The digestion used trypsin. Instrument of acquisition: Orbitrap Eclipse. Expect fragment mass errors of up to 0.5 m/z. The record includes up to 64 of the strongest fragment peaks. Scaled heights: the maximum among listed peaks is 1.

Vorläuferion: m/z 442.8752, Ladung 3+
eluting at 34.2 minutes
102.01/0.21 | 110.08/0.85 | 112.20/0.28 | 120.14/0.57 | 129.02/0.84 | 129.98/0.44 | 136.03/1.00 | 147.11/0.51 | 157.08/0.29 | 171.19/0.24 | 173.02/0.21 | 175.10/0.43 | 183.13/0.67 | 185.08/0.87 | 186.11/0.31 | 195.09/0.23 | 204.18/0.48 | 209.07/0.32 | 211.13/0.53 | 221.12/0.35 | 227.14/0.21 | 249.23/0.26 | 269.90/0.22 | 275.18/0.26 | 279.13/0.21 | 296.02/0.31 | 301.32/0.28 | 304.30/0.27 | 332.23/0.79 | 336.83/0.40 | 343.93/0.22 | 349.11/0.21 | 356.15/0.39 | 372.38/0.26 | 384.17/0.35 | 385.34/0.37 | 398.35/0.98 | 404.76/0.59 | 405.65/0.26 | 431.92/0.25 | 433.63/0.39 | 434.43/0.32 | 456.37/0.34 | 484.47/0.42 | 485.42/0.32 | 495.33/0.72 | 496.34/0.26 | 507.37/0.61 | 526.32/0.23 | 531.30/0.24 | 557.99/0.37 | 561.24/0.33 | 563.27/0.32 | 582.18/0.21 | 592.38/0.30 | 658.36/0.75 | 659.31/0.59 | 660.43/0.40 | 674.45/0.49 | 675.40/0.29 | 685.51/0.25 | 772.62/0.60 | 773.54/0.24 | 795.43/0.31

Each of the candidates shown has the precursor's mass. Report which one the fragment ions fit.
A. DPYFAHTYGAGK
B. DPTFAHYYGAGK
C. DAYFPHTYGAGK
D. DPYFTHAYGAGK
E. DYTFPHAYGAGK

The answer is B. b and y ions with a match: 7 for A, 12 for B, 6 for C, 7 for D and 7 for E.

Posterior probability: 99%
Interpreted peaks: 110.08: Imm-H | 120.14: Imm-F | 136.03: Imm-Y | 147.11: y1 | 185.08: a2 | 195.09: b2-H2O | 204.18: y2 | 275.18: y3 | 332.23: y4 | 372.38: y10^3 | 398.35: y7^2 | 433.63: y8^2 | 495.33: y5 | 496.34: y5 M+1 | 507.37: y9^2 | 557.99: y10^2 | 658.36: y6 | 795.43: y7